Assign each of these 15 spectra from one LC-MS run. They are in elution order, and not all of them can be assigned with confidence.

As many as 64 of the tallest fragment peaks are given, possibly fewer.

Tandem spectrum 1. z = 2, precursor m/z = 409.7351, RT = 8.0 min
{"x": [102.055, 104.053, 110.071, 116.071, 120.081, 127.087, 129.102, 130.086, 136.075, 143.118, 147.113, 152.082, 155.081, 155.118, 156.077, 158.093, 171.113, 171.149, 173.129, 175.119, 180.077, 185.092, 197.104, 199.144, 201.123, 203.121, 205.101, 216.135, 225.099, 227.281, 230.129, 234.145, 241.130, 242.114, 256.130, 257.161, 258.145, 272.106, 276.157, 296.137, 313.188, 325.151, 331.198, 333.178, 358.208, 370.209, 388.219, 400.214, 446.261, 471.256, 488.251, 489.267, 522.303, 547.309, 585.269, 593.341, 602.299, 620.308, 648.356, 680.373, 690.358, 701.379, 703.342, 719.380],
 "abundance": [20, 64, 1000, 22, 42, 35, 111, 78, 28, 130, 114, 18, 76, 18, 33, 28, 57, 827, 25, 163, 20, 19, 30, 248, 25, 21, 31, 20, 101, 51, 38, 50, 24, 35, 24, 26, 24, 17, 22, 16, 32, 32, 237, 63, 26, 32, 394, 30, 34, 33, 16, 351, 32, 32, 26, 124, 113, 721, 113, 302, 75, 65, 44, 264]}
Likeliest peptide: VATTIGEK, 0.90
Intensity explained: 12%; Backbone bonds with an ion: 6 of 7
Peak labels:
147.113  y1+
276.157  y2+
333.178  y3+
446.261  y4+
547.309  y5+
648.356  y6+
171.113  b2+
129.102  y1-H2O+
130.086  y1-NH3+
258.145  y2-H2O+
701.379  y7-H2O+
143.118  a2+
102.055  immonium E
Apparently also in the isolation window: VVMTGPSK/2 at m/z 409.73, with b2+ 199.144, y2+ 234.145, y3+ 331.198, y4+ 388.219, b5+ 488.251, y5+ 489.267, y6+ 620.308, y7+ 719.380

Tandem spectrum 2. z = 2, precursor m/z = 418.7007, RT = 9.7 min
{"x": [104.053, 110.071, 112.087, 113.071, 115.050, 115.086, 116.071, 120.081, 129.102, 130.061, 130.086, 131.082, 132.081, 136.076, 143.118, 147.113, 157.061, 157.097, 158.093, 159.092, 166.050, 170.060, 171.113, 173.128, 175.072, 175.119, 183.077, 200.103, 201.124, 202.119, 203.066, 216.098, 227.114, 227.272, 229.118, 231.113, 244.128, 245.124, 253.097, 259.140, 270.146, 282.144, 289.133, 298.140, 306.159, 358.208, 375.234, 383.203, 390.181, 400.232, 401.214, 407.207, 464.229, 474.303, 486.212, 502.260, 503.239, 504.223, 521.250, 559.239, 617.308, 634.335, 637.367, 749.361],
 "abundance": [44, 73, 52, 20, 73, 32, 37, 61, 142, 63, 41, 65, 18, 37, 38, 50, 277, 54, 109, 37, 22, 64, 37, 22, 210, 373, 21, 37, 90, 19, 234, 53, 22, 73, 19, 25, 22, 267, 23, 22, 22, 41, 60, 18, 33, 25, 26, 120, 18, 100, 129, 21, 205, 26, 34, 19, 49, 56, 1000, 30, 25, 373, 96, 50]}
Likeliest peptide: SDLGGTMR, 0.99
Intensity explained: 58%; Backbone bonds with an ion: 7 of 7
Peak labels:
175.119  y1+
306.159  y2+
407.207  y3+
464.229  y4+
521.250  y5+
634.335  y6+
749.361  y7+
203.066  b2+
158.093  y1-NH3+
289.133  y2-NH3+
390.181  y3-NH3+
503.239  y5-H2O+
504.223  y5-NH3+
617.308  y6-NH3+
298.140  b3-H2O+
175.072  a2+
115.050  int. GG
143.118  int. LG-CO
171.113  int. LG
201.124  int. DL-CO
216.098  int. GGT
229.118  int. DL
104.053  immonium M
112.087  immonium R-NH3

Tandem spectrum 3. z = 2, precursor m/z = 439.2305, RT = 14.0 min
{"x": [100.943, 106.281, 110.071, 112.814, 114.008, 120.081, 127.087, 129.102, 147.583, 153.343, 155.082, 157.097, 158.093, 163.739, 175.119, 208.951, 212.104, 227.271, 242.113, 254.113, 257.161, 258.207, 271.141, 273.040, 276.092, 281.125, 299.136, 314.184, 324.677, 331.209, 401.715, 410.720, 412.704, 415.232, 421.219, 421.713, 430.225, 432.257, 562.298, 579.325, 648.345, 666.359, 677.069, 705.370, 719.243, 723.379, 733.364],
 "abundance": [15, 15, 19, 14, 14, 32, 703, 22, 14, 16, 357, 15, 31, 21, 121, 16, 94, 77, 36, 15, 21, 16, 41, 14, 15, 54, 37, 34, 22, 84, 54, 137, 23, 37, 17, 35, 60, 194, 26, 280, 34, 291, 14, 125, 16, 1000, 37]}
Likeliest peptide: GPGSFTGVR, 0.99
Intensity explained: 90%; Backbone bonds with an ion: 7 of 8
Peak labels:
175.119  y1+
331.209  y3+
432.257  y4+
579.325  y5+
666.359  y6+
723.379  y7+
410.720  y8++
155.082  b2+
212.104  b3+
299.136  b4+
158.093  y1-NH3+
257.161  y2-NH3+
314.184  y3-NH3+
415.232  y4-NH3+
562.298  y5-NH3+
648.345  y6-H2O+
324.677  y6-H2O++
705.370  y7-H2O+
401.715  y8-H2O++
281.125  b4-H2O+
127.087  a2+
271.141  a4+
430.225  precursor-H2O++
129.102  int. GV-CO
157.097  int. GV
242.113  int. PGS
120.081  immonium F

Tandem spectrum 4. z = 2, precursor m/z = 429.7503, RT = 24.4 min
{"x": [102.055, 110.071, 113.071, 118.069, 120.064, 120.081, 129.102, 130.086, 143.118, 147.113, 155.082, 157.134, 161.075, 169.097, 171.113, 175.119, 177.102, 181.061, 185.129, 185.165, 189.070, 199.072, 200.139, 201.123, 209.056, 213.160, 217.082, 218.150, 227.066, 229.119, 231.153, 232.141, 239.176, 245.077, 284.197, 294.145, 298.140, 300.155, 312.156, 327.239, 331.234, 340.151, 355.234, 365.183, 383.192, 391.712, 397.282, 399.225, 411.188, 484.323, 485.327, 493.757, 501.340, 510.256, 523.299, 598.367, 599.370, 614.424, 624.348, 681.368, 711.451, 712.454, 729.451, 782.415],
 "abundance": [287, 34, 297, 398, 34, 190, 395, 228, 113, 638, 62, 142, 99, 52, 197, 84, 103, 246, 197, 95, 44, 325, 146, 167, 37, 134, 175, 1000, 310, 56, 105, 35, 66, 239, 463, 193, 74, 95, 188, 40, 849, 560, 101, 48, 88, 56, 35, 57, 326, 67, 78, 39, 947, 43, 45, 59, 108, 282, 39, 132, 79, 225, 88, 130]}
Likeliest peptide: EDLAVLAK, 0.99
Intensity explained: 68%; Backbone bonds with an ion: 6 of 7
Peak labels:
147.113  y1+
218.150  y2+
331.234  y3+
501.340  y5+
614.424  y6+
729.451  y7+
245.077  b2+
129.102  y1-H2O+
130.086  y1-NH3+
200.139  y2-H2O+
201.123  y2-NH3+
227.066  b2-H2O+
340.151  b3-H2O+
411.188  b4-H2O+
510.256  b5-H2O+
102.055  a1+
217.082  a2+
143.118  int. AV-CO
157.134  int. LA-CO
171.113  int. AV
185.129  int. LA
185.165  int. VL-CO
213.160  int. VL
229.119  int. DL
284.197  int. LAV
300.155  int. DLA
355.234  int. AVLA
397.282  int. LAVL
399.225  int. DLAV
Apparently also in the isolation window: GMLGFTGTYKGR/3 at m/z 429.89, with y1+ 175.119, b2+ 189.070, y2+ 232.141, y4+ 523.299, y5+ 624.348, y6+ 681.368, y7+ 782.415

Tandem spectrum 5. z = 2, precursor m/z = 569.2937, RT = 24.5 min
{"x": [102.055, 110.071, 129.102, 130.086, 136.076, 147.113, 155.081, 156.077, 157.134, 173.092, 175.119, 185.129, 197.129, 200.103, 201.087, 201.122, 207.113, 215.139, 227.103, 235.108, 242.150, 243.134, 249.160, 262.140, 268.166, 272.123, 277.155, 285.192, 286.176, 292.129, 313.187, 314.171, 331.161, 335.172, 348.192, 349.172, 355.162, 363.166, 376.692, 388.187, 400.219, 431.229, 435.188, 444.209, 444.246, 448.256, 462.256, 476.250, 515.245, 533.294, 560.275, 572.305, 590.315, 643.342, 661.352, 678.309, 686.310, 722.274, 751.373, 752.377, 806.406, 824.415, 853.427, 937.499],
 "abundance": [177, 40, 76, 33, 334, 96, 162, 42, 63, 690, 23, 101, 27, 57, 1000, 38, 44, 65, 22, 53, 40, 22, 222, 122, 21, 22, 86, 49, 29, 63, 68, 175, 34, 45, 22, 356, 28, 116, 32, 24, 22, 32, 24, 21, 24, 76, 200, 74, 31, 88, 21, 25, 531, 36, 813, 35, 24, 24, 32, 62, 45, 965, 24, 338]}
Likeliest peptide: AEIYAGALSDK, 0.99
Intensity explained: 87%; Backbone bonds with an ion: 9 of 10
Peak labels:
147.113  y1+
262.140  y2+
349.172  y3+
462.256  y4+
533.294  y5+
590.315  y6+
661.352  y7+
824.415  y8+
937.499  y9+
201.087  b2+
314.171  b3+
129.102  y1-H2O+
130.086  y1-NH3+
331.161  y3-H2O+
444.246  y4-H2O+
572.305  y6-H2O+
643.342  y7-H2O+
806.406  y8-H2O+
173.092  a2+
286.176  a3+
157.134  int. AL-CO
185.129  int. AL
200.103  int. AGA
201.122  int. LS
207.113  int. YA-CO
215.139  int. EI-CO
235.108  int. YA
242.150  int. GAL
243.134  int. EI
249.160  int. IY-CO
277.155  int. IY
292.129  int. YAG
313.187  int. AGAL
348.192  int. IYA
363.166  int. YAGA
102.055  immonium E
136.076  immonium Y

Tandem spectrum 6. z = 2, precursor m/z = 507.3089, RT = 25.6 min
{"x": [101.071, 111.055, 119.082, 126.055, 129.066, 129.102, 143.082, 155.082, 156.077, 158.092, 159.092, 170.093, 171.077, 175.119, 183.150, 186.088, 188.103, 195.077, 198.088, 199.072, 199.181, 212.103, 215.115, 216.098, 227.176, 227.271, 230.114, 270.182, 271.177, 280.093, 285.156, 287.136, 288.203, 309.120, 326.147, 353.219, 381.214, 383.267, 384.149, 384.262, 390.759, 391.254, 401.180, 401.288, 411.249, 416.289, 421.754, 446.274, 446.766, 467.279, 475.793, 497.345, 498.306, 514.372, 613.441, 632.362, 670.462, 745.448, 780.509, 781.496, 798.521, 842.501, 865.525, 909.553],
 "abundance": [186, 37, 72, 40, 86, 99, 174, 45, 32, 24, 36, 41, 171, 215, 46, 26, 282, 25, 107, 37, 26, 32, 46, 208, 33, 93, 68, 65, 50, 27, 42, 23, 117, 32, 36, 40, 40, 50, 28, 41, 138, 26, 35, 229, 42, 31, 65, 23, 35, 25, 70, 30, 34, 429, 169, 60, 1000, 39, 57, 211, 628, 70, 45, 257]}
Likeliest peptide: NTQGVILIR, 0.99
Intensity explained: 68%; Backbone bonds with an ion: 7 of 8
Peak labels:
175.119  y1+
288.203  y2+
401.288  y3+
514.372  y4+
613.441  y5+
670.462  y6+
798.521  y7+
216.098  b2+
401.180  b4+
158.092  y1-NH3+
271.177  y2-NH3+
384.262  y3-NH3+
497.345  y4-NH3+
781.496  y7-NH3+
391.254  y7-NH3++
198.088  b2-H2O+
199.072  b2-NH3+
326.147  b3-H2O+
384.149  b4-NH3+
188.103  a2+
498.306  precursor-H2O++
186.088  int. QG
199.181  int. IL-CO
212.103  int. TQ-H2O
227.176  int. IL
230.114  int. TQ
270.182  int. GVI
285.156  int. QGV
287.136  int. TQG
383.267  int. GVIL
101.071  immonium Q

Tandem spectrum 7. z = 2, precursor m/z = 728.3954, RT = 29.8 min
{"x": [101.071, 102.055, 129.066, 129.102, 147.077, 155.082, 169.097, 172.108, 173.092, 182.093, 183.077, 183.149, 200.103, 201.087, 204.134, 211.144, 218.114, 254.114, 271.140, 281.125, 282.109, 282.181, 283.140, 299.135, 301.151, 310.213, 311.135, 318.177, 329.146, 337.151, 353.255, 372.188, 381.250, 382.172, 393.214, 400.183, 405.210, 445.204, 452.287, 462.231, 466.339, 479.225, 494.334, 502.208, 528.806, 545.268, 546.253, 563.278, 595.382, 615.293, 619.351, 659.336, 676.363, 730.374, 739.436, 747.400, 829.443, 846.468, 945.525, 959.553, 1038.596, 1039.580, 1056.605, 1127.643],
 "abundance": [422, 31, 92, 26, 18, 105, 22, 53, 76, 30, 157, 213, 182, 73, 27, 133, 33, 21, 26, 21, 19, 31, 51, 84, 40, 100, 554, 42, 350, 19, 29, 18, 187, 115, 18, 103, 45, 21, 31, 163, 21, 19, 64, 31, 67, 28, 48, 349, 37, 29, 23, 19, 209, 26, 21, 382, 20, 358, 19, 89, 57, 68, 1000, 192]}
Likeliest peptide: EAQAPIVAITGSNGK, 0.99
Intensity explained: 90%; Backbone bonds with an ion: 12 of 14
Peak labels:
204.134  y2+
318.177  y3+
405.210  y4+
462.231  y5+
563.278  y6+
676.363  y7+
747.400  y8+
846.468  y9+
959.553  y10+
1056.605  y11+
528.806  y11++
1127.643  y12+
201.087  b2+
329.146  b3+
400.183  b4+
129.102  y1-H2O+
445.204  y5-NH3+
545.268  y6-H2O+
546.253  y6-NH3+
659.336  y7-NH3+
730.374  y8-NH3+
829.443  y9-NH3+
1038.596  y11-H2O+
1039.580  y11-NH3+
619.351  y13-H2O++
183.077  b2-H2O+
311.135  b3-H2O+
382.172  b4-H2O+
479.225  b5-H2O+
102.055  a1+
173.092  a2+
301.151  a3+
372.188  a4+
169.097  int. AP
172.108  int. AQ-CO
183.149  int. PI-CO
200.103  int. AQ
211.144  int. PI
271.140  int. AQA
282.181  int. API
310.213  int. PIV
381.250  int. APIV
494.334  int. PIVAI
595.382  int. PIVAIT
101.071  immonium Q

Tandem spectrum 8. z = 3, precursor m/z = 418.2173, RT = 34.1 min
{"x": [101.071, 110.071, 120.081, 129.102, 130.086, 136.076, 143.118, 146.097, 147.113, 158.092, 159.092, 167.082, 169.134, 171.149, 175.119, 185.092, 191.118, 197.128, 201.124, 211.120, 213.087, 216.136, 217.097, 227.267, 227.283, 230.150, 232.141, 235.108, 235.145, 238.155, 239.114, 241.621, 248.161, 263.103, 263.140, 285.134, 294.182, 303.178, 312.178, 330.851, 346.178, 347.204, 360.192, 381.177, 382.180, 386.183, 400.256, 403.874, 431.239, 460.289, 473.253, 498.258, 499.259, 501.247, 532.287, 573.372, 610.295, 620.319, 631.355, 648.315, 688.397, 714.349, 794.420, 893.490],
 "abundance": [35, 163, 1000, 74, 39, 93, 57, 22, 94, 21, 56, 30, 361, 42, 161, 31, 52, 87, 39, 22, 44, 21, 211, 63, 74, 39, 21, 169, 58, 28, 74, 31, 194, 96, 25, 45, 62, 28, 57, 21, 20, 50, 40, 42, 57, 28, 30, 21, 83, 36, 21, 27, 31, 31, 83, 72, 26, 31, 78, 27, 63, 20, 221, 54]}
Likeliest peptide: FDPVYVTHFK, 0.99
Intensity explained: 64%; Backbone bonds with an ion: 8 of 9
Peak labels:
147.113  y1+
294.182  y2+
431.239  y3+
532.287  y4+
631.355  y5+
794.420  y6+
893.490  y7+
330.851  y8+++
263.103  b2+
129.102  y1-H2O+
130.086  y1-NH3+
235.108  a2+
169.134  int. PV-CO
185.092  int. DP-CO
197.128  int. PV
201.124  int. VT
211.120  int. TH-CO
213.087  int. DP
235.145  int. VY-CO
239.114  int. TH
263.140  int. VY
285.134  int. HF
360.192  int. PVY
386.183  int. THF
501.247  int. YVTH
110.071  immonium H
120.081  immonium F
136.076  immonium Y

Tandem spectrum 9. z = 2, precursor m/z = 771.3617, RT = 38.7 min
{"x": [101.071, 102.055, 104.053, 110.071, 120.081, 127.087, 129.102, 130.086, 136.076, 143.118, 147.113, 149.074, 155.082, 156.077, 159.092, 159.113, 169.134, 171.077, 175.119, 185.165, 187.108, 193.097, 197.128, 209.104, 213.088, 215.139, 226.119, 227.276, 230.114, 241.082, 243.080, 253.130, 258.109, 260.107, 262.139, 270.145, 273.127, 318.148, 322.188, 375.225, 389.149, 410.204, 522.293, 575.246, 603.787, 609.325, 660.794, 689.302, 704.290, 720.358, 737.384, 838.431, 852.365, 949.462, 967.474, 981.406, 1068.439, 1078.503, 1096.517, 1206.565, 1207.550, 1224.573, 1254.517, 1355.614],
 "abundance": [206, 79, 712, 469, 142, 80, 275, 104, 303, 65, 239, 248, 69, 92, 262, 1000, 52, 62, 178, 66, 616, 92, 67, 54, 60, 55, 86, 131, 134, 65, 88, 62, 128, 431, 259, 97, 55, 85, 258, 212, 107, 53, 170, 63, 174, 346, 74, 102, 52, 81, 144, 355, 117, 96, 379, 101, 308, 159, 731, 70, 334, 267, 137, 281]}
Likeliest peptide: SVMQEETQSFLDK, 0.99
Intensity explained: 68%; Backbone bonds with an ion: 11 of 12
Peak labels:
147.113  y1+
262.139  y2+
375.225  y3+
522.293  y4+
609.325  y5+
737.384  y6+
838.431  y7+
967.474  y8+
1096.517  y9+
1224.573  y10+
1355.614  y11+
187.108  b2+
318.148  b3+
575.246  b5+
704.290  b6+
129.102  y1-H2O+
130.086  y1-NH3+
720.358  y6-NH3+
949.462  y8-H2O+
1078.503  y9-H2O+
1206.565  y10-H2O+
1207.550  y10-NH3+
603.787  y10-H2O++
159.113  a2+
230.114  int. TQ
258.109  int. QE
260.107  int. MQ
389.149  int. MQE
101.071  immonium Q
102.055  immonium E
104.053  immonium M
120.081  immonium F

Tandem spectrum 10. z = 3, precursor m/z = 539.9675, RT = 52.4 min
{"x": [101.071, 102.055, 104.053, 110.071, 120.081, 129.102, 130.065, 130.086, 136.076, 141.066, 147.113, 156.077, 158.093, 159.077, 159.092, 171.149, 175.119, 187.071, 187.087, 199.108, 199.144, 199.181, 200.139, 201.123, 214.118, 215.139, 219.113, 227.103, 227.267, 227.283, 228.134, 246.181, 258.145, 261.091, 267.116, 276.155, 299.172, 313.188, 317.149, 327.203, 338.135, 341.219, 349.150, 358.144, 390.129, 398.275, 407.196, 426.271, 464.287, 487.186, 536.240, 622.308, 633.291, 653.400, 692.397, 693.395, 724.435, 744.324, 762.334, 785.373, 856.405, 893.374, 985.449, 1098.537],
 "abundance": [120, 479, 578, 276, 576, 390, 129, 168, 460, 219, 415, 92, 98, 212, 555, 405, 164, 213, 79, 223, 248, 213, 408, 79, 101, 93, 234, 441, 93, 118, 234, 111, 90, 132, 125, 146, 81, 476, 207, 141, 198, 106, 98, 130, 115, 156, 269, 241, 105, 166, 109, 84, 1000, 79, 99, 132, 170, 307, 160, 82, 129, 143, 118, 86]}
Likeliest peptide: LLTSQGPGTAIDFGLK, 0.60
Peak labels:
147.113  y1+
464.287  y4+
692.397  y6+
129.102  y1-H2O+
130.086  y1-NH3+
199.181  a2+
101.071  immonium Q
120.081  immonium F
Apparently also in the isolation window: YMPELEAYFHYR/3 at m/z 540.25, with y1+ 175.119, y4+ 622.308, y5+ 785.373, y6+ 856.405, y7+ 985.449, y8+ 1098.537

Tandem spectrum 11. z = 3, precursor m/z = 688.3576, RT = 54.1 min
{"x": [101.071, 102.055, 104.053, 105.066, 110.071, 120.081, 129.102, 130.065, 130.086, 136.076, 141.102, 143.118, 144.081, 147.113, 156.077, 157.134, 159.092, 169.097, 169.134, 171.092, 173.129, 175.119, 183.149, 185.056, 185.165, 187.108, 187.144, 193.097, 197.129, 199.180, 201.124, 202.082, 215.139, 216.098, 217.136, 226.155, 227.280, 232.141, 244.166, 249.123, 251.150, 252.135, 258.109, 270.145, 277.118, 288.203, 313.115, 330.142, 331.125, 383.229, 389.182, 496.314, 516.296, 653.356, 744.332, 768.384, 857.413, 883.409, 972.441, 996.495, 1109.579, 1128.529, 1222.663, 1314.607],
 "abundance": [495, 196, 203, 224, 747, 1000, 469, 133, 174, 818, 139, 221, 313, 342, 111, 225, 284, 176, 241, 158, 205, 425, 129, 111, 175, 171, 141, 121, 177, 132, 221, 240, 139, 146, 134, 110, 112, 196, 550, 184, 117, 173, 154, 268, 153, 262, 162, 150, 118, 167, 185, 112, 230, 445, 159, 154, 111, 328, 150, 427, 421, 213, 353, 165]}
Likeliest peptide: SNQEPATILLIDDHPMLR, 0.99
Intensity explained: 39%; Backbone bonds with an ion: 11 of 17
Peak labels:
175.119  y1+
288.203  y2+
516.296  y4+
653.356  y5+
768.384  y6+
883.409  y7+
996.495  y8+
1109.579  y9+
1222.663  y10+
202.082  b2+
330.142  b3+
185.056  b2-NH3+
313.115  b3-NH3+
252.135  int. PAT-H2O
270.145  int. PAT
383.229  int. PATI
496.314  int. PATIL
101.071  immonium Q
102.055  immonium E
104.053  immonium M
110.071  immonium H

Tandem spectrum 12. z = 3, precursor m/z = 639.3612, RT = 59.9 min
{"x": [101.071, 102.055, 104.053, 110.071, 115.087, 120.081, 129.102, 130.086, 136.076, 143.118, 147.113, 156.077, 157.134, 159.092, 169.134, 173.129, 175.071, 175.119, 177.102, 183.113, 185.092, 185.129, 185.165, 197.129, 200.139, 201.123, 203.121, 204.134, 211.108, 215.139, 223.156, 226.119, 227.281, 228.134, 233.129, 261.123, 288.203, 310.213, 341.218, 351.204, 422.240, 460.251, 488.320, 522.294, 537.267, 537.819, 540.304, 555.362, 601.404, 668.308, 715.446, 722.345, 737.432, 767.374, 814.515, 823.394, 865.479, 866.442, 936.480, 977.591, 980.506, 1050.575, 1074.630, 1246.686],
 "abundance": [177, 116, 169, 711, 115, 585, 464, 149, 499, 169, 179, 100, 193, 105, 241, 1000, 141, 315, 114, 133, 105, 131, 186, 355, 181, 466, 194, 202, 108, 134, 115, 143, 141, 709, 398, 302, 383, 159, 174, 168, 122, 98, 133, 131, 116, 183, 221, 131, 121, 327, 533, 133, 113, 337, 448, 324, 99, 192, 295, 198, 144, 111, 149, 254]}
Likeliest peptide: TVINNKPVALVVMDAFGK, 0.99
Intensity explained: 32%; Backbone bonds with an ion: 11 of 17
Peak labels:
147.113  y1+
204.134  y2+
351.204  y3+
422.240  y4+
537.267  y5+
668.308  y6+
767.374  y7+
866.442  y8+
1050.575  y10+
1246.686  y12+
201.123  b2+
129.102  y1-H2O+
130.086  y1-NH3+
183.113  b2-H2O+
173.129  a2+
104.053  immonium M
120.081  immonium F

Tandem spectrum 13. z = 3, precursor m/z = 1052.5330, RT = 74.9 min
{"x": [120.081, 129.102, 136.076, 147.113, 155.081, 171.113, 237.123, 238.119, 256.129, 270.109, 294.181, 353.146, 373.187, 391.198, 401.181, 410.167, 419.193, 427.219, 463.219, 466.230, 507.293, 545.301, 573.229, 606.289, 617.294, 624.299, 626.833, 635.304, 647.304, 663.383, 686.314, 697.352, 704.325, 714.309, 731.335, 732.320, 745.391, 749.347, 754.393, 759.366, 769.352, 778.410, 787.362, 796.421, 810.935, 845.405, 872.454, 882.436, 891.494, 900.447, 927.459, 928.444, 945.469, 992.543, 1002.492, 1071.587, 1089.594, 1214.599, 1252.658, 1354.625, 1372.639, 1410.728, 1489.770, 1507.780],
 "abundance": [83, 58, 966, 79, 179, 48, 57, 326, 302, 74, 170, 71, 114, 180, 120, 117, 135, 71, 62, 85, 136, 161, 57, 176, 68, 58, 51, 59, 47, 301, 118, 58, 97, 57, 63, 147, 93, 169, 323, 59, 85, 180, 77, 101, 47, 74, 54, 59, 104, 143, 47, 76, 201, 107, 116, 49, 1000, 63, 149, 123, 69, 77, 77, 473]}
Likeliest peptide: YGLETANPVGPDGTYLPGTYPTLDGVNVFK, 0.90
Intensity explained: 79%; Backbone bonds with an ion: 18 of 29
Peak labels:
147.113  y1+
294.181  y2+
507.293  y4+
663.383  y6+
778.410  y7+
891.494  y8+
992.543  y9+
1089.594  y10+
545.301  y10++
1252.658  y11+
626.833  y11++
1410.728  y13+
1507.780  y14+
754.393  y14++
810.935  y15++
463.219  b4+
635.304  b6+
749.347  b7+
945.469  b9+
1002.492  b10+
1372.639  b14+
129.102  y1-H2O+
1071.587  y10-H2O+
697.352  y13-NH3++
1489.770  y14-H2O+
745.391  y14-H2O++
617.294  b6-H2O+
731.335  b7-H2O+
732.320  b7-NH3+
927.459  b9-H2O+
928.444  b9-NH3+
1354.625  b14-H2O+
155.081  int. GP
171.113  int. GL
238.119  int. PGT-H2O
256.129  int. PGT
270.109  int. GPD
419.193  int. PGTY
427.219  int. PTLD
466.230  int. PVGPD
647.304  int. PDGTYL
120.081  immonium F
136.076  immonium Y

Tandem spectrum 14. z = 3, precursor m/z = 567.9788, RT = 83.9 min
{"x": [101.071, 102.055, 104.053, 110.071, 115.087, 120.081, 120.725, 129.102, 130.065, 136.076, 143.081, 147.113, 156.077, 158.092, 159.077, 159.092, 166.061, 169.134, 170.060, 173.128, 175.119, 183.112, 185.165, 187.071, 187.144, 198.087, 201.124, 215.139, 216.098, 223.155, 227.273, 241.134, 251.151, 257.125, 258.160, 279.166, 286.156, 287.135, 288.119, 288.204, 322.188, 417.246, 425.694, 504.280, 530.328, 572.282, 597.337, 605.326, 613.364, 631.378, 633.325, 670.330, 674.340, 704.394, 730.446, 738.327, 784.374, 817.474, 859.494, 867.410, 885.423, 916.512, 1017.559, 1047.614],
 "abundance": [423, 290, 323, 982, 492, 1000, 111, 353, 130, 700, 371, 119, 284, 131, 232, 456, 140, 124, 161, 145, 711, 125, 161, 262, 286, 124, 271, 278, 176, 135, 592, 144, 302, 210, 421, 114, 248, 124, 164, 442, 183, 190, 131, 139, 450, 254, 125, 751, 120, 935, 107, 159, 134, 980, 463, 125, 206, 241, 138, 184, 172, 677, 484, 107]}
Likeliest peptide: WVASQITGEVTLELR, 0.99
Intensity explained: 36%; Backbone bonds with an ion: 11 of 14
Peak labels:
175.119  y1+
288.204  y2+
417.246  y3+
530.328  y4+
631.378  y5+
730.446  y6+
859.494  y7+
916.512  y8+
1017.559  y9+
286.156  b2+
572.282  b5+
158.092  y1-NH3+
613.364  y5-H2O+
258.160  a2+
287.135  int. ASQ
288.119  int. TGE
101.071  immonium Q
102.055  immonium E
159.092  immonium W

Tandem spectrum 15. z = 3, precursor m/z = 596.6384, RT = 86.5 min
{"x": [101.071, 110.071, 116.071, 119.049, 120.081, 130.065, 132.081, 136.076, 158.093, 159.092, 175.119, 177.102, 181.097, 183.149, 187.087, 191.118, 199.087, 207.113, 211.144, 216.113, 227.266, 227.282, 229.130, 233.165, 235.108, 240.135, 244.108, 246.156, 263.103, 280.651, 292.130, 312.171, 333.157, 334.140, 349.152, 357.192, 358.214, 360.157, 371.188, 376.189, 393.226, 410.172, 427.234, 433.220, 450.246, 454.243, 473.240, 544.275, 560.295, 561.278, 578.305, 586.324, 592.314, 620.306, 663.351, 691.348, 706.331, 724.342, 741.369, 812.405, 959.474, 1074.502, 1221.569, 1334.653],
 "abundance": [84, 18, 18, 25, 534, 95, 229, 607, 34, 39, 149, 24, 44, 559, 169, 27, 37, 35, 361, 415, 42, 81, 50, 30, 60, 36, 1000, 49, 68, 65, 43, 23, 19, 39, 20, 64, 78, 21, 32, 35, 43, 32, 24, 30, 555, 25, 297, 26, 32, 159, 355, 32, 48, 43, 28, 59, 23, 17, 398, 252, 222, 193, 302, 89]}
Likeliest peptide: GWLPLFDFAYQGFAR, 0.99
Intensity explained: 86%; Backbone bonds with an ion: 13 of 14
Peak labels:
175.119  y1+
246.156  y2+
393.226  y3+
450.246  y4+
578.305  y5+
741.369  y6+
371.188  y6++
812.405  y7+
959.474  y8+
1074.502  y9+
1221.569  y10+
1334.653  y11+
244.108  b2+
357.192  b3+
454.243  b4+
158.093  y1-NH3+
229.130  y2-NH3+
433.220  y4-NH3+
561.278  y5-NH3+
724.342  y6-NH3+
216.113  a2+
183.149  int. LP-CO
207.113  int. AY-CO
211.144  int. LP
235.108  int. AY
263.103  int. FD
292.130  int. YQ
333.157  int. QGF
334.140  int. DFA
349.152  int. YQG
358.214  int. PLF
376.189  int. LFD
410.172  int. FDF
473.240  int. PLFD
620.306  int. PLFDF
691.348  int. PLFDFA
101.071  immonium Q
120.081  immonium F
136.076  immonium Y
159.092  immonium W

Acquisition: Protease: trypsin. Peptide fragmentation: HCD.